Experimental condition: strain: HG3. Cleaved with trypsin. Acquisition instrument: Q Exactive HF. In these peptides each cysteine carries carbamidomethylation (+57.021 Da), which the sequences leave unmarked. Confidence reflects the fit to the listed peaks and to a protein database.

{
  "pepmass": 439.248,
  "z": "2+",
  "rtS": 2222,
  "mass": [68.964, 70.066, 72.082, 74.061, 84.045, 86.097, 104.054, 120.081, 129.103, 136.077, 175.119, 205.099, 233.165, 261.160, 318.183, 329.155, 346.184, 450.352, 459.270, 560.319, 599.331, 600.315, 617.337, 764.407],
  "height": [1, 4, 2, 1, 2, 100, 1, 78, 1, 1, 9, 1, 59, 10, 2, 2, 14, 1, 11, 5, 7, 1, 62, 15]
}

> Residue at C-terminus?
R, arginine.

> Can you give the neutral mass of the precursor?
Result 876.481 Da; calc: (m/z − 1.00728) × 2.

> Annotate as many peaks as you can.
175.119 -> y1+ +R; 346.184 -> y3+ +GN; 459.270 -> y4+ +I; 560.319 -> y5+ +T; 617.337 -> y6+ +G; 764.407 -> y7+ +F; 261.160 -> b2+ +LF; 318.183 -> b3+ +G; 329.155 -> y3-NH3+; 599.331 -> y6-H2O+; 600.315 -> y6-NH3+; 233.165 -> a2+; 205.099 -> int FG; 74.061 -> immonium T; 86.097 -> immonium L/I; 120.081 -> immonium F

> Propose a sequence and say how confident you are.
LFGTIGNR
Confidence: confident, 99%

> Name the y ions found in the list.
y1, y3, y4, y5, y6 and y7.